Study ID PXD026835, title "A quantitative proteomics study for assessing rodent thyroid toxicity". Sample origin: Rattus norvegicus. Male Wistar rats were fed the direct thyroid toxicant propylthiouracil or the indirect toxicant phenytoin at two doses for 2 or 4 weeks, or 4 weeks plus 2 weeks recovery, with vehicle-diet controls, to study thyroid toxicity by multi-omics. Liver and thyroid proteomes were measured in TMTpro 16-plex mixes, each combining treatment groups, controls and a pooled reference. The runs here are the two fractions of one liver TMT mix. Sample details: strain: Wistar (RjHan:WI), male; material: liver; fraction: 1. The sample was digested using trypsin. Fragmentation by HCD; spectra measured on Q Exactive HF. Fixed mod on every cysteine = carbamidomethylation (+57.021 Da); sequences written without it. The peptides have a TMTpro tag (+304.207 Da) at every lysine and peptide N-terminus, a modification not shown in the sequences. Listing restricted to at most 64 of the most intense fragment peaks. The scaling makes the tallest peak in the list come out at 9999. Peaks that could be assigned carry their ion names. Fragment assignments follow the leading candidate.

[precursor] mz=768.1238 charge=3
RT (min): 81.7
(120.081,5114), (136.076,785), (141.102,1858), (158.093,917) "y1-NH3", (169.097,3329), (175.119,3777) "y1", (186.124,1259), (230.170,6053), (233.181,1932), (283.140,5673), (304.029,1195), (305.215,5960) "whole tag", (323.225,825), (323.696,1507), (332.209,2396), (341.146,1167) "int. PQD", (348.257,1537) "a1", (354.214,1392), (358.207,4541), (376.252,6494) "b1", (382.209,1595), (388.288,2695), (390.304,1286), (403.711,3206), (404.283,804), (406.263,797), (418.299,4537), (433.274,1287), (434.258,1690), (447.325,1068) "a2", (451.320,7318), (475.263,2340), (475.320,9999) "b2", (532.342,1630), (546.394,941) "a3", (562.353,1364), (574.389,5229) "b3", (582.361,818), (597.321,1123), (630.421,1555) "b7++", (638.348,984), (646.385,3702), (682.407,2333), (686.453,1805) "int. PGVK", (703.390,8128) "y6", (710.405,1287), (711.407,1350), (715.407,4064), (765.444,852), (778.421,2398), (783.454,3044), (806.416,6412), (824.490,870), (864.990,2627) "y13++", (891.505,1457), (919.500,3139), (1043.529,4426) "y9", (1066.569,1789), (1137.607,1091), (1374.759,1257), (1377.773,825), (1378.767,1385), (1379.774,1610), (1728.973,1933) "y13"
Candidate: AVVPGVKPQDWISAAR
Posterior probability: 0.90
PTMs: only the fixed ones; Mass error: +1.8 ppm; Share of listed intensity explained: 34%; Bonds covered: 6 of 15; Protein: Endoplasmic reticulum membrane protein complex subunit 7 (Emc7, A6HP51); Organism: Rattus norvegicus; Neutral mass: 2301.350 Da